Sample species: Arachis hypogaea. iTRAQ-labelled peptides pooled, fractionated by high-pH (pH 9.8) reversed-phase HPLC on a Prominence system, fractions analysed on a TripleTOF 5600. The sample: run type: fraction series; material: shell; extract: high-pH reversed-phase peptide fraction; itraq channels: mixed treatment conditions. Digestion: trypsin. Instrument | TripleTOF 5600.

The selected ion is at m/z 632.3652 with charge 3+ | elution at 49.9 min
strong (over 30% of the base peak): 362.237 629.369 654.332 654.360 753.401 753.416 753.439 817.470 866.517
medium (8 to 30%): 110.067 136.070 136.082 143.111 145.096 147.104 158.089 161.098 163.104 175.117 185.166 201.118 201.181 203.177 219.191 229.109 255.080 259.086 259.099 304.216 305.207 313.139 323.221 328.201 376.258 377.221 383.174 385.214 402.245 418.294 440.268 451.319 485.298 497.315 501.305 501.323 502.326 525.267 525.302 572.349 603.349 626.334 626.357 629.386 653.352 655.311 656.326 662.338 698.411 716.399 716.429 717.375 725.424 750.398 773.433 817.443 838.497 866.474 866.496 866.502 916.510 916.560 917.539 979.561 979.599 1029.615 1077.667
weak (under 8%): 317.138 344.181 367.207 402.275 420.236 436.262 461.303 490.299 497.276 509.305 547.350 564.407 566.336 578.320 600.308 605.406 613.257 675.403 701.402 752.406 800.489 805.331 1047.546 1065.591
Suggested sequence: [iTRAQ8plex]-GYEVILVTSGAVGLGR
Conf.: 0.99
Mods: an iTRAQ 8-plex tag on the N-terminus | Chemical formula: C78[13C]7H143N22[15N]O25 | Monoisotopic mass: 1894.0831 Da | Error: -4.9 ppm | Neutral mass: 1894.074 Da | Stretches of unproven order: G13-G15
Fragment annotation: 654.332 b3, 753.416 b4, 629.369 y7, 362.237 b1, 175.117 y1, 525.302 b2, 716.399 y8, 866.496 b5, 626.357 parent-H2O+++, 817.443 y9, 402.245 y4, 979.561 b6, 1029.615 y11, 572.349 y6, 385.214 y4-NH3, 626.334 a3, 158.089 y1-NH3, 916.510 y10, 501.323 y5, 328.201 y3-NH3, 838.497 a5